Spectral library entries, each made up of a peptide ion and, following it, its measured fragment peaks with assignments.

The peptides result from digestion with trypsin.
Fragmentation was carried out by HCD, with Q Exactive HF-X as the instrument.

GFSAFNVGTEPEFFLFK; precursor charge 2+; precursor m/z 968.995
101.073 6
120.082 24 F immonium
129.104 13 y1-H2O
130.088 9 y1-NH3
143.120 7
147.115 19 y1
175.121 10
187.146 31
200.142 18
201.126 8
205.099 9 b2
213.162 9
215.143 25
226.121 10
228.137 13
246.185 9
262.120 7 internal FN
274.121 23 b3-H2O
292.132 12 b3
294.184 8 y2
300.915 15
300.957 14
309.184 7
315.134 9
327.148 7
345.162 27 b4-H2O
363.167 11 b4
377.181 7
407.269 9 y3
417.518 9
417.572 11
478.229 12
521.246 7 internal PEFF
541.252 8
554.338 10 y4
559.267 7
579.258 11
589.247 7
607.267 25
678.340 7
688.319 7
701.414 8 y5
706.329 28 b7-NH3
723.357 9 b7
729.342 7
835.387 9
866.403 7
902.463 7
903.443 6
927.498 40 y7
982.448 17
986.521 6
1021.517 7
1056.549 11 y8
1111.500 41
1157.589 12 y9
1197.607 6 y10-NH3
1210.570 32
1214.622 100 y10
1281.619 23
1313.682 22 y11
1427.731 23 y12
1466.674 12
1575.818 11
Reliability: almost certain